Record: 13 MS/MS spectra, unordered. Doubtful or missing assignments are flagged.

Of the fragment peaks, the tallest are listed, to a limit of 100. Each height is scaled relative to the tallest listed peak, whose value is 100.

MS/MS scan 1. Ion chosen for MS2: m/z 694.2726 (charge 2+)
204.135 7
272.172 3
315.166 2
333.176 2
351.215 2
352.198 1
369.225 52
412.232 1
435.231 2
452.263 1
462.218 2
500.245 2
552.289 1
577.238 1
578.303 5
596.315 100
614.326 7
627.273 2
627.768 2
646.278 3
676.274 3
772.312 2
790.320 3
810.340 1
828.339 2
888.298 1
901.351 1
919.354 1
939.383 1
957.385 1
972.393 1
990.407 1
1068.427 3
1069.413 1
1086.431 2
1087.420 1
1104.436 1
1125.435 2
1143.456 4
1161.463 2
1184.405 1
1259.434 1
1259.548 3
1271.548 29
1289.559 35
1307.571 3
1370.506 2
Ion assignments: 204.14: y2, 272.17: a3, 315.17: y3-H2O, 333.18: y3, 462.22: y4, 500.25: b5, 577.24: y5, 627.27: b7-NH3, 790.32: y8-H3PO4, 828.34: b9-H3PO4, 888.30: y8, 919.35: y9-H3PO4, 957.39: b10-H3PO4, 990.41: y10-H3PO4, 1086.43: b11-H3PO4, 1104.44: y11-H3PO4, 1143.46: b12-H3PO4, 1161.46: y12-H3PO4, 1184.41: b11, 1259.43: y12
Top candidate: KGNAEGSS[+79.9663]DEEGK
Confidence in the match: medium, 75%
Not ruled out: KGNAEGS[+79.9663]SDEEGK (very low, 15%)
Protein: Hepatoma-derived growth factor (HDGF, P51858); Residues: 126-138; Precursor neutral mass: 1386.531 Da

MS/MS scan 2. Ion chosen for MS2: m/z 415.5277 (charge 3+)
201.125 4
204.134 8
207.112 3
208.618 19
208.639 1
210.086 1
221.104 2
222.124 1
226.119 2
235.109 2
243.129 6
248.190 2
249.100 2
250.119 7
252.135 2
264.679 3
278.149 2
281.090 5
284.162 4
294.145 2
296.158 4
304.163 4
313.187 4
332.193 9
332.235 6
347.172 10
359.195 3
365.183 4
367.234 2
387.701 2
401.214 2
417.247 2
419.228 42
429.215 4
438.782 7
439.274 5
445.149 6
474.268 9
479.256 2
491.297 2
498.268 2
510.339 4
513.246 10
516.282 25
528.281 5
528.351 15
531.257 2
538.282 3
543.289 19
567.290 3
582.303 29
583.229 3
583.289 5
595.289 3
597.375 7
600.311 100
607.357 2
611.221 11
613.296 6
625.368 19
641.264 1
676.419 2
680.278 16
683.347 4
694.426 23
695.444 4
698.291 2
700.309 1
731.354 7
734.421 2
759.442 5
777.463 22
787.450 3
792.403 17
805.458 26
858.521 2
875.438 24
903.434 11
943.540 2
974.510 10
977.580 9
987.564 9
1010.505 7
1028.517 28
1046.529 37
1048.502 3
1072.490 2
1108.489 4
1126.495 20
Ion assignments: 204.13: y2, 264.68: y5++, 387.70: y7-H2O++, 528.35: y5, 538.28: y10-H3PO4++, 597.38: y6-H3PO4, 694.43: y7-H3PO4, 792.40: y7, 875.44: y8-H3PO4, 974.51: y9-H3PO4, 1072.49: y9
Top candidate: ATVT[+79.9663]PS[+79.9663]PVKGK
Confidence in the match: fairly high, 95%
Mods: phosphorylation on T4 and phosphorylation on S6; Formula: C48H87N13O21P2; Bonds covered: 4 of 10; Protein: Nuclear ubiquitous casein and cyclin-dependent kinase substrate 1 (NUCKS1, Q9H1E3); Residues: 176-186; Precursor neutral mass: 1243.561 Da; Order not shown by the fragments: A1-T2, V3-T4, P5-S6, P7-K9, G10-K11

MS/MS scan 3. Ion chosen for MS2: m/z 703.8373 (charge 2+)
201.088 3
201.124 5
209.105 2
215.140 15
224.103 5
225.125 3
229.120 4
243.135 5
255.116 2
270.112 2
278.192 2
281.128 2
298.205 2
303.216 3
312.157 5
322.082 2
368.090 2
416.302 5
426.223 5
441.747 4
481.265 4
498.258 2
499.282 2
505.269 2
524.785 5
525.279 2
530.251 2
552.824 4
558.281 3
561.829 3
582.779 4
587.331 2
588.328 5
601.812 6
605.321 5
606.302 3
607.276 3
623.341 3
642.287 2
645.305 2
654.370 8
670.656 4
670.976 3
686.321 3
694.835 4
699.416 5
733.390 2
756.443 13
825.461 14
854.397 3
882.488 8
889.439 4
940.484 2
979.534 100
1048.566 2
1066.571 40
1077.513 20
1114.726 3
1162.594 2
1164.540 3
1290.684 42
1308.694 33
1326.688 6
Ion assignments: 201.12: int(IS), 215.14: a2, 225.13: b2-H2O, 243.14: b2, 303.22: y2, 312.16: b3-H2O, 322.08: int(PGS[+79.9663]), 416.30: y3, 441.75: y9-H3PO4++, 530.25: y10-H2O++, 582.78: y11++, 694.84: parent-H2O++, 699.42: y6, 756.44: y7, 825.46: y8-H3PO4, 882.49: y9-H3PO4, 979.53: y10-H3PO4, 1066.57: y11-H3PO4, 1077.51: y10, 1162.59: b12-H3PO4, 1164.54: y11
Top candidate: EISPGS[+79.9663]GPGEIRK
Confidence in the match: high, 99%
Mods: phosphorylation on S6; Formula: C56H96N17O23P; Bonds covered: 6 of 12; Protein: Band 4.1-like protein 2 (EPB41L2, O43491); Residues: 713-725; Precursor neutral mass: 1405.660 Da; Order not shown by the fragments: E1-I2, P4-S6, P8-E10, R12-K13

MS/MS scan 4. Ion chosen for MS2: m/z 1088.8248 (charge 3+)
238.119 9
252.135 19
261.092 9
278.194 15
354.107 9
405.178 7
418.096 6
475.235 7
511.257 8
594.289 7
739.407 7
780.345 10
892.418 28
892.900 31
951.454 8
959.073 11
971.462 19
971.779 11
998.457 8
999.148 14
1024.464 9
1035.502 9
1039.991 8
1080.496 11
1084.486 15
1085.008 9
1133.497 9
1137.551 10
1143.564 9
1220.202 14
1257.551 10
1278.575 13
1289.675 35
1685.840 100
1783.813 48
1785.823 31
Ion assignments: 354.11: b3, 511.26: b6-H3PO4, 892.42: y15++, 951.45: y8, 1289.68: y11, 1685.84: y15-H3PO4, 1783.81: y15
Top candidate: ATT[+79.9663]PASTANSDVATIPTDT[+79.9663]PLKEENEGFVK
Confidence in the match: very low, 30%
Not ruled out: AT[+79.9663]TPASTANSDVATIPTDT[+79.9663]PLKEENEGFVK (very low, 10%); ATT[+79.9663]PASTANSDVATIPT[+79.9663]DTPLKEENEGFVK (very low, 10%)
Precursor neutral mass: 3263.453 Da

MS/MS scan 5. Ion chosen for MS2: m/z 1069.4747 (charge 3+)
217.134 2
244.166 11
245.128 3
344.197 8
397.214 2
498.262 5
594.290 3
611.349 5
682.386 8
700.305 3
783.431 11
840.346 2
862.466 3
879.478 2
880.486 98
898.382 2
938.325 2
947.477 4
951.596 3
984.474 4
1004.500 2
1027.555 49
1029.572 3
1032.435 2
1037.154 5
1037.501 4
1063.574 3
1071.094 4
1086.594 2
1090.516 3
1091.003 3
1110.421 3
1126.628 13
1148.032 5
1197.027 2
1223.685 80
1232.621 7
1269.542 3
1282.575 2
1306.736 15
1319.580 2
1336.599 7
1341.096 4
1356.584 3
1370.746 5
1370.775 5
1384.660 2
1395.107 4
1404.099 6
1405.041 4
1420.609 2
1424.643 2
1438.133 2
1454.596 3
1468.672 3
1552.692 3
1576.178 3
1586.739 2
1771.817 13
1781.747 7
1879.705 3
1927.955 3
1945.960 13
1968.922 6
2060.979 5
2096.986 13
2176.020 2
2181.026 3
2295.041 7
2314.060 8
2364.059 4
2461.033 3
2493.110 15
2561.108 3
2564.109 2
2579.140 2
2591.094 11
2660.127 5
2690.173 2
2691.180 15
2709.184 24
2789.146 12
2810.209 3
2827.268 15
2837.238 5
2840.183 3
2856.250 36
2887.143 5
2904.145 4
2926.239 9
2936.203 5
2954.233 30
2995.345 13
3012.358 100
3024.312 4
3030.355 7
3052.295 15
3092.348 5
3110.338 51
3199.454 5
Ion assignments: 244.17: y2, 938.33: b8-H3PO4, 951.60: y9, 1306.74: y12, 1424.64: b24++
Top candidate: KLDDDS[+79.9663]DS[+79.9663]PSFFEEKPEEPVVLALDPK
Confidence in the match: very low, 35%
Not ruled out: TEMGPPPSPASTC[+57.0215]SDASSIASSAS[+79.9663]MPYKRR (very low, 15%); KLDDDSDS[+79.9663]PS[+79.9663]FFEEKPEEPVVLALDPK (very low, 10%); KLDDDS[+79.9663]DSPS[+79.9663]FFEEKPEEPVVLALDPK (very low, 10%)
Precursor neutral mass: 3205.402 Da

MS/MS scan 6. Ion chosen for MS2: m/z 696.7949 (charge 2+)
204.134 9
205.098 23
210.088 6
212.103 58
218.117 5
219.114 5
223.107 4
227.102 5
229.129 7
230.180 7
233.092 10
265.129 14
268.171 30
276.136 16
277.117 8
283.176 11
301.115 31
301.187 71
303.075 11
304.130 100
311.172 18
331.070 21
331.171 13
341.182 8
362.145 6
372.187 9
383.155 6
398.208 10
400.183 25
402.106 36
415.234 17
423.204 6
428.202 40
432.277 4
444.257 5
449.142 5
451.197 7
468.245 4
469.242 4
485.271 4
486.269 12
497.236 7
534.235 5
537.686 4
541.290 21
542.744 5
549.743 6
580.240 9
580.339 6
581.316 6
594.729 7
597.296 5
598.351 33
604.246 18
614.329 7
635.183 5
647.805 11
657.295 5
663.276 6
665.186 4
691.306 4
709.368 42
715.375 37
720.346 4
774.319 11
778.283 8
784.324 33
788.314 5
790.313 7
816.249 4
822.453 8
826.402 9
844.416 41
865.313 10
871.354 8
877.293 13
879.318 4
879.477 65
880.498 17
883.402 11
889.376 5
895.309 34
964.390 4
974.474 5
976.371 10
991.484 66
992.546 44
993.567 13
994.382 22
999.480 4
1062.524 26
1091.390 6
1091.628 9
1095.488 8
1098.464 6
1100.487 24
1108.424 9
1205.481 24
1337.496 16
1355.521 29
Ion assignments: 204.13: y2, 233.09: b2-H3PO4, 283.18: y3-H2O, 301.19: y3, 303.08: a2, 304.13: b3-H3PO4, 331.07: b2, 398.21: y4-NH3, 402.11: b3, 415.23: y4, 451.20: b4-H3PO4, 469.24: y5-NH3, 486.27: y5, 580.24: b5-H3PO4, 597.30: y6-NH3, 614.33: y6, 647.81: parent-H3PO4++, 715.38: y7, 826.40: y8-H2O, 844.42: y8, 991.48: y9, 1062.52: y10
Top candidate: S[+79.9663]YAFETQANPGK
Confidence in the match: high, 99%
Mods: phosphorylation on S1; Formula: C58H86N15O23P; Bonds covered: 9 of 11; Protein: Rho GTPase-activating protein 30 (ARHGAP30, Q7Z6I6); Residues: 1086-1097; Precursor neutral mass: 1391.575 Da; Order not shown by the fragments: S1-Y2, G11-K12

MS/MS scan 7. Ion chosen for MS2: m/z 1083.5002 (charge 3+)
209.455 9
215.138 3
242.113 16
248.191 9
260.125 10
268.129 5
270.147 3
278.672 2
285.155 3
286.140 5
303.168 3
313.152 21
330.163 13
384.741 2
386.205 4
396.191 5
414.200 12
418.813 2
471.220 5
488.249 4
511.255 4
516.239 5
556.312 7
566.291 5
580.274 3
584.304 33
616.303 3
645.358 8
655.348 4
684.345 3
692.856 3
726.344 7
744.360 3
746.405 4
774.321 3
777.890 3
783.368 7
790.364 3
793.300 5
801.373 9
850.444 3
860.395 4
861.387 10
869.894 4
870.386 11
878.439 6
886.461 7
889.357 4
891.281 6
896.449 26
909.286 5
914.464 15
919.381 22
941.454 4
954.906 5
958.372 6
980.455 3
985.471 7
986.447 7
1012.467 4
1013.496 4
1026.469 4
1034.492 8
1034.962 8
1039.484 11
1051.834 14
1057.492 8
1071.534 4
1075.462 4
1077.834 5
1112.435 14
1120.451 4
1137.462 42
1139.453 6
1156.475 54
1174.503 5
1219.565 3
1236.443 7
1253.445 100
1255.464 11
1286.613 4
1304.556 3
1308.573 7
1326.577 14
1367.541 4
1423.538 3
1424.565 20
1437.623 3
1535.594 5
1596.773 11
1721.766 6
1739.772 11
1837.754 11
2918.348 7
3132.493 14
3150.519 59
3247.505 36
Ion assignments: 215.14: b2, 330.16: b3, 645.36: y6, 684.35: y13-NH3++, 692.86: y13++, 746.41: y7, 777.89: b16-H3PO4++, 790.36: y15-NH3++, 850.44: b9, 1013.50: b10, 1071.53: y10, 1077.83: parent-NH3+++, 1174.50: b23-H2O++, 1219.57: y23-H3PO4++, 1286.61: b13, 1596.77: y15
Top candidate: TIDLGAAAHYTGDKAS[+79.9663]PDQNASTHTPQSSVK
Confidence in the match: fairly high, 85%
Mods: phosphorylation on S16; Formula: C133H211N40O53P; Bonds covered: 10 of 30; Protein: Clathrin interactor 1 (CLINT1, Q14677); Residues: 284-314; Precursor neutral mass: 3247.479 Da; Order not shown by the fragments: T1-I2, L4-H9, T11-D13, K14-S16, P17-D18, Q19-A21, S22-H24, P26-K31

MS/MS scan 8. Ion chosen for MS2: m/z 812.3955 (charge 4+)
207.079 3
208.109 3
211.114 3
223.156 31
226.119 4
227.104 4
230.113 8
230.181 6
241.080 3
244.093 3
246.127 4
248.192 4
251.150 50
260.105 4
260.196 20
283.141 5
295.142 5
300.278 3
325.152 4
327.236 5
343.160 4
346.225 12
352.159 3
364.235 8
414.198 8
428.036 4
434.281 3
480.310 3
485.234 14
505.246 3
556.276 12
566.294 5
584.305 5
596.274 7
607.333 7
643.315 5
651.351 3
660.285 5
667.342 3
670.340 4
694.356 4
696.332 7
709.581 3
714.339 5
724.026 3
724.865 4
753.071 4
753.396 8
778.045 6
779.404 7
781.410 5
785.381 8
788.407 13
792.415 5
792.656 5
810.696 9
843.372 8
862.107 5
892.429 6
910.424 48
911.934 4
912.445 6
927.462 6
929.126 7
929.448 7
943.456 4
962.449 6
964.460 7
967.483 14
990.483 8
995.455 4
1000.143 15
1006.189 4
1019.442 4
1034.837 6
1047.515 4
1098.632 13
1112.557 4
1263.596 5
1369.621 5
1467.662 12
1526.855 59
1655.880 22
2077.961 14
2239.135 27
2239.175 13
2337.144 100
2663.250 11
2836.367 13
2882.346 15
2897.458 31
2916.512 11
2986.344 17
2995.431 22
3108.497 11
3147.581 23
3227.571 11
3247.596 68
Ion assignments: 223.16: a2, 251.15: b2, 260.20: y2, 346.23: b3-H2O, 364.24: b3, 566.29: b5, 607.33: y10++, 694.36: b6, 892.43: b8-H2O, 910.42: b8, 911.93: y15++, 1098.63: y9, 1655.88: y14, 2239.18: y19-H3PO4, 2337.14: y19, 2663.25: y22-H2O
Top candidate: HLLSDQTDPFNRS[+79.9663]PLTMDQIRPNTELK
Confidence in the match: fairly high, 85%
Mods: phosphorylation on S13; Formula: C136H221N40O48PS; Bonds covered: 10 of 26; Protein: Ubiquitin conjugation factor E4 A (UBE4A, Q14139); Residues: 1022-1048; Precursor neutral mass: 3245.553 Da; Order not shown by the fragments: H1-L2, S4-D5, T7-D8, P9-R12, P14-M17, Q19-E25, L26-K27

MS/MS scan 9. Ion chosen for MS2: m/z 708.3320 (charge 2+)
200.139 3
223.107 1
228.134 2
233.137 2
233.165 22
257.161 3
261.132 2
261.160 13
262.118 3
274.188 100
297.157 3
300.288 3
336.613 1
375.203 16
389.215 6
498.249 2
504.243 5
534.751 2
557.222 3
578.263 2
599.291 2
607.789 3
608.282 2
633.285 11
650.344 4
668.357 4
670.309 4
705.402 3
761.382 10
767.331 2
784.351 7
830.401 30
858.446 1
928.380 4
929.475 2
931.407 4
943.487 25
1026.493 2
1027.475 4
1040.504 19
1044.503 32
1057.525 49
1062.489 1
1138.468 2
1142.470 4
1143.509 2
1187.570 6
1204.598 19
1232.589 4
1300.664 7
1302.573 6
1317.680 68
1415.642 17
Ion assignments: 200.14: int(NL-CO), 228.13: int(NL), 233.17: a2, 257.16: y2-NH3, 261.16: b2, 262.12: int(FN), 274.19: y2, 375.20: b3, 389.22: y3, 504.24: y4, 578.26: y9++, 633.29: y5, 761.38: y6, 830.40: y7-H3PO4, 928.38: y7, 929.48: b8-H3PO4, 943.49: y8-H3PO4, 1044.50: b9-H3PO4, 1057.53: y9-H3PO4, 1142.47: b9, 1204.60: y10-H3PO4, 1302.57: y10
Top candidate: LFNLS[+79.9663]KEDDVR
Confidence in the match: high, 99%
Mods: phosphorylation on S5; Formula: C58H95N16O23P; Bonds covered: 9 of 10; Protein: Small ribosomal subunit protein eS6 (RPS6, P62753); Residues: 144-154; Precursor neutral mass: 1414.649 Da; Order not shown by the fragments: V10-R11

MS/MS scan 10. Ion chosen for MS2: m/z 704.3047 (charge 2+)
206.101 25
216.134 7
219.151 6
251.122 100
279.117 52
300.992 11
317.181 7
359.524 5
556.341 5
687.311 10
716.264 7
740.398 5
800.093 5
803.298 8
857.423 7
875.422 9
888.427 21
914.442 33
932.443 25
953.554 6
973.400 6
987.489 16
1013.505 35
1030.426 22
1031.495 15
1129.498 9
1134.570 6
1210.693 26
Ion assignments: 216.13: y2-H3PO4, 251.12: a2, 279.12: b2, 317.18: y3-H3PO4, 716.26: y5, 803.30: y6, 875.42: y8-H3PO4, 932.44: y9-H3PO4, 973.40: y8, 1030.43: y9, 1129.50: y10
Top candidate: MFVGGLSWDTS[+79.9663]K
Confidence in the match: medium, 75%
Not ruled out: MFVGGLSWDT[+79.9663]SK (very low, 25%)
Protein: Heterogeneous nuclear ribonucleoprotein A/B (HNRNPAB, Q99729); Residues: 71-82; Precursor neutral mass: 1406.595 Da

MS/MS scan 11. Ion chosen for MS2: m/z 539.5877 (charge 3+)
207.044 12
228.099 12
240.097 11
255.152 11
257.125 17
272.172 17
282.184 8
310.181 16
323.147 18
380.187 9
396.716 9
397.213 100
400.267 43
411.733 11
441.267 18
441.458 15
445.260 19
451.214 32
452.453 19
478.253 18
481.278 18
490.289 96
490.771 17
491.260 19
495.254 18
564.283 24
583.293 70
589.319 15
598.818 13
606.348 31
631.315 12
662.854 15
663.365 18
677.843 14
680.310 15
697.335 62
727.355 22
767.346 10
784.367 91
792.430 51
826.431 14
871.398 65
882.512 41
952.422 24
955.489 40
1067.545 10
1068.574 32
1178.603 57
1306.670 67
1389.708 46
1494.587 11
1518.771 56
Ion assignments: 323.15: b3, 396.72: y6-H3PO4++, 400.27: y3, 478.25: y7-H3PO4++, 564.28: b5, 598.82: y9-H3PO4++, 606.35: y5-H3PO4, 662.85: y10-H3PO4++, 727.36: b6, 792.43: y6-H3PO4, 955.49: y7-H3PO4, 1068.57: y8-H3PO4
Top candidate: GHQQLYWS[+79.9663]HPRK
Confidence in the match: high, 99%
Mods: phosphorylation on S8; Formula: C70H102N23O20P; Bonds covered: 4 of 11; Protein: Small ribosomal subunit protein uS14 (RPS29, P62273); Residues: 2-13; Precursor neutral mass: 1615.741 Da; Order not shown by the fragments: G1-Q3, Q4-L5, W7-H9, P10-K12

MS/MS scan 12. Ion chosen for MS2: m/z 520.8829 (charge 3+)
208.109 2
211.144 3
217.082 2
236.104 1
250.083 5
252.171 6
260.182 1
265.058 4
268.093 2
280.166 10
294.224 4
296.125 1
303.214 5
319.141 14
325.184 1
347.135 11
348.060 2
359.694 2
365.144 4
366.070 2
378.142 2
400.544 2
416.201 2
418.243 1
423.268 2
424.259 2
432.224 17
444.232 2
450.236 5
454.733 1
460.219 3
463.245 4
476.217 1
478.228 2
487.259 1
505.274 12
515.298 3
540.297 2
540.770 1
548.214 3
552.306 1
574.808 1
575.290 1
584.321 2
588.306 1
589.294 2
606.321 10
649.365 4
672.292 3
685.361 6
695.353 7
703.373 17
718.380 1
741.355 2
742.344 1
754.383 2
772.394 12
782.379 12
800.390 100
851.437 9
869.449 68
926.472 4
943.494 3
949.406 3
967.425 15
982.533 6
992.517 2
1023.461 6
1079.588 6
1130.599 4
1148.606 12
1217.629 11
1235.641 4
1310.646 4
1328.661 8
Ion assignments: 217.08: b2, 303.21: y2, 366.07: b3-H2O, 378.14: int(S[+79.9663]PI), 418.24: y3, 460.22: int(TSDR), 487.26: y4-H2O, 505.27: y4, 540.30: y10-H3PO4++, 588.31: y5-H2O, 606.32: y5, 685.36: y6-H2O, 703.37: y6, 772.39: y7-H3PO4, 869.45: y8-H3PO4, 967.43: y8, 982.53: y9-H3PO4, 1079.59: y10-H3PO4
Top candidate: ESS[+79.9663]PIPS[+79.9663]PTSDRK
Confidence in the match: fairly high, 95%
Mods: phosphorylation on S3 and phosphorylation on S7; Formula: C58H99N17O29P2; Bonds covered: 7 of 12; Protein: Spectrin beta chain, non-erythrocytic 1 (SPTBN1, Q01082); Residues: 2163-2175; Precursor neutral mass: 1559.627 Da; Order not shown by the fragments: E1-S2, S3-I5, P6-S7, R12-K13

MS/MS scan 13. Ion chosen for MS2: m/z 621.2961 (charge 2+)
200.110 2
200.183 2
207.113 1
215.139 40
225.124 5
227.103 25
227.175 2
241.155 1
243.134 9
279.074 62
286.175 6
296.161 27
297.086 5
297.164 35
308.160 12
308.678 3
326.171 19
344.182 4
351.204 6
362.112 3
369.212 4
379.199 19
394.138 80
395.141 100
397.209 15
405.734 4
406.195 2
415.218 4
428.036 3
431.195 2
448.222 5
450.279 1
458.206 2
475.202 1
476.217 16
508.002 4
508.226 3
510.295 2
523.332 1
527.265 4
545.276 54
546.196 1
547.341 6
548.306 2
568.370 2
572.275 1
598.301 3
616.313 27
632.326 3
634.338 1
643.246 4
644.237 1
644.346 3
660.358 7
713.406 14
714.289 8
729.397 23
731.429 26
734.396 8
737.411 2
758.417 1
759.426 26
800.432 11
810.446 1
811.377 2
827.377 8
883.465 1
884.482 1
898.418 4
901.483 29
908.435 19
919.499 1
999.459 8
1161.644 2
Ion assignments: 215.14: a2, 225.12: b2-H2O, 243.13: b2, 286.18: int(ITA), 326.17: b3-H2O, 344.18: b3, 379.20: y3, 397.21: b4-H2O, 415.22: b4, 448.22: y4-H3PO4, 510.30: b5-H2O, 545.28: y5-H3PO4, 546.20: y4, 616.31: y6-H3PO4, 643.25: y5, 714.29: y6, 729.40: y7-H3PO4, 800.43: y8-H3PO4, 827.38: y7, 898.42: y8, 901.48: y9-H3PO4, 999.46: y9
Top candidate: EITALAPS[+79.9663]TMK
Confidence in the match: fairly high, 95%
Mods: phosphorylation on S8; Formula: C50H89N12O20PS; Bonds covered: 7 of 10; Precursor neutral mass: 1240.578 Da; Order not shown by the fragments: E1-I2, T9-K11

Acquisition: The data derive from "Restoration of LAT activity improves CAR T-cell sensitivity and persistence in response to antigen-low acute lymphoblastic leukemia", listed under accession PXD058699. The sample analysed here came from Homo sapiens. Peptides were produced with trypsin as the protease. Note that the instrument was Q Exactive HF-X. Multiply charged fragments may be listed at their singly charged m/z, since the data were charge-deconvoluted.